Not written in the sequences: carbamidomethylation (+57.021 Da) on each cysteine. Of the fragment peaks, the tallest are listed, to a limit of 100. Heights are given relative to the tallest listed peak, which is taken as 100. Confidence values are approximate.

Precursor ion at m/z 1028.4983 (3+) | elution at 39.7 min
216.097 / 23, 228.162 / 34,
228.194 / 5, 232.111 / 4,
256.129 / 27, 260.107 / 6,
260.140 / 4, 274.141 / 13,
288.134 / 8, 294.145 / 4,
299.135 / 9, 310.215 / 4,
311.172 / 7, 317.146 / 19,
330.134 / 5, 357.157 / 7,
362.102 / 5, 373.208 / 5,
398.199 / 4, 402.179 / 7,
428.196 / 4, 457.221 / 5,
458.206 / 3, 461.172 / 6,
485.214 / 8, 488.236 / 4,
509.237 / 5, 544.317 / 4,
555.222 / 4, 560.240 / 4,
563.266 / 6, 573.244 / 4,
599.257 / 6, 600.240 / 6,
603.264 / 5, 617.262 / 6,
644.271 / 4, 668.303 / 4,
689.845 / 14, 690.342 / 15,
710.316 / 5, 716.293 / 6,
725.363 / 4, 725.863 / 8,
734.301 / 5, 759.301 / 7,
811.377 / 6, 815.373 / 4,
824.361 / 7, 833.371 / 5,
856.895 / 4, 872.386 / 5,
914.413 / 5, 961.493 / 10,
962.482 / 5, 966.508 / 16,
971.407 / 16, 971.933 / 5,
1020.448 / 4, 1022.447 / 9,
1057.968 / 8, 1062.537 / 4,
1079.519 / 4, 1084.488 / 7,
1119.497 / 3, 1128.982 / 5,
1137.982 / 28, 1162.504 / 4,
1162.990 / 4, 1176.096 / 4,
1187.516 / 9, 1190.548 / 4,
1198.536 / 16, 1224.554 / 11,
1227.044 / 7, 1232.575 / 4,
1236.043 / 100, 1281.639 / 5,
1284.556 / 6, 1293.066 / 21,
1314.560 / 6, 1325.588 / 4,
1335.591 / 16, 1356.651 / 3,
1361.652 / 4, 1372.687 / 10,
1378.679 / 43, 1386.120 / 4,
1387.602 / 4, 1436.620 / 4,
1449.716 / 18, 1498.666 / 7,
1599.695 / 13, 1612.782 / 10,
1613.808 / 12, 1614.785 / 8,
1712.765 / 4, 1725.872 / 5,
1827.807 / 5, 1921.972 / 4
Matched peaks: {"1378.679": "y12", "256.129": "b3-18", "1449.716": "y13", "966.508": "y8", "690.342": "y12^2+ M+1", "689.845": "y12^2+", "274.141": "b3", "1224.554": "b23-18^2+", "1612.782": "y14", "961.493": "y17^2+", "299.135": "internal SNP", "311.172": "internal NPV", "716.293": "b7-18", "461.172": "internal VDDM", "1725.872": "y15", "603.264": "b6", "373.208": "b4", "1281.639": "y11", "734.301": "b7", "833.371": "b8", "362.102": "internal DDM", "1921.972": "y17", "544.317": "internal PVLYA", "488.236": "b5", "725.363": "y13^2+", "1361.652": "y12-17", "1162.504": "b11", "815.373": "b8-18", "310.215": "internal PVL"}
Peptide matches:
1. SSVVDDMVQSNPVLYAPGEEPNHCVVIK | 0.90
Mods: only the fixed ones | Bond coverage: 13 of 27 | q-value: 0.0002 | Source protein: Inositol-3-phosphate synthase 1 (ISYNA1, H9H004) | Location: 393-420 | Species: Equus caballus

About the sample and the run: The biological material was derived from Equus caballus. Sample conditions: material: spermatozoa (semen pellet). The proteins underwent trypsin digestion. Acquisition: HCD on Q Exactive HF.